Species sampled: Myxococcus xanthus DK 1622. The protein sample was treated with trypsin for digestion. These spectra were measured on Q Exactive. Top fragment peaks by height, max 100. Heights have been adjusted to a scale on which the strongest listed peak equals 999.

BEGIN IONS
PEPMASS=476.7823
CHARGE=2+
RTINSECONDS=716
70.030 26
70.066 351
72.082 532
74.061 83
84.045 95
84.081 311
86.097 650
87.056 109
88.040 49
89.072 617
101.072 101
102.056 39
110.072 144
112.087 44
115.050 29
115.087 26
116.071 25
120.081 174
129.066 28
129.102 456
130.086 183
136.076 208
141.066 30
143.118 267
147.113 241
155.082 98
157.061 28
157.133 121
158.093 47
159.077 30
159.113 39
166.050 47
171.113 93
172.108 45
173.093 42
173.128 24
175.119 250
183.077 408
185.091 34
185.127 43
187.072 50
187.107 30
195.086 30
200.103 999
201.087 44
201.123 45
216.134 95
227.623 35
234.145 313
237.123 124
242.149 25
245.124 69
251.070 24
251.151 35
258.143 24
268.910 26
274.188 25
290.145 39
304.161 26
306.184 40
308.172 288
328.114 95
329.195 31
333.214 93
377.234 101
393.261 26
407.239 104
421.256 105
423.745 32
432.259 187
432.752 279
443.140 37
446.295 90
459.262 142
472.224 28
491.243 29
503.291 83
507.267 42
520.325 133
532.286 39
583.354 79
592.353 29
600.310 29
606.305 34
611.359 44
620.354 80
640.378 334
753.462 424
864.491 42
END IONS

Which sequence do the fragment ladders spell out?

A neutral mass of 951.550 Da follows from the precursor at m/z 476.7823 with charge 2+.

y fragments, read from the C-terminus, starting with one water and one proton (19.018):
y1 147.113: +128.095 = K
y2 234.145: +87.032 = S
y3 333.214: +99.069 = V
y4 446.295: +113.081 = L/I
y5 583.354: +137.059 = H
y6 640.378: +57.024 = G
y7 753.462: +113.084 = L/I
Gap between the last y ion and the whole peptide (MH+): 199.10 = maybe A + Q; order not shown

b series, N-terminal residue first, counted from a proton (1.007):
b2 200.103: +199.096 = maybe A + Q; order not shown
b(n) 507.267: +307.164 = residues not identified by this step
b(n) 620.354: +113.087 = L/I
What is left from the last b ion to MH+ less water: 314.19 = maybe K + W; order not shown

The steps fix {199.096}LGHLVSK, where a mass stands for residues that they leave open. Any L could be I.

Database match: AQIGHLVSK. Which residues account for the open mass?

- AQ: calculated 199.096, observed 199.096
Calculated mass 951.550 Da; observed 951.550 Da.

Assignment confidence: firm, 99%
Ion assignments: b2 200.103, imm L/I 86.097, imm V 72.082, y1-H2O 129.102, y7 753.462, b2-NH3 183.077, y6 640.378, y2 234.145, imm K-NH3 84.081, int IGH 308.172, y8-NH3 2+ 432.752, int IG-CO 143.118, y1 147.113, y8-H2O 2+ 432.259, y1-NH3 130.086, imm H 110.072, int IGHL 421.256, int GHLV 407.239, imm Q 101.072, y7 2+ 377.234, y2-H2O 216.134, imm Q-NH3 84.045, int IG 171.113, y3 333.214, y4 446.295, b6 620.354, y5 583.354, a2 172.108, b5 507.267, y8-NH3 864.491, int VS-CO 159.113, int HL 251.151, int GH 195.086, int VS 187.107, a6 592.353, int QI 242.149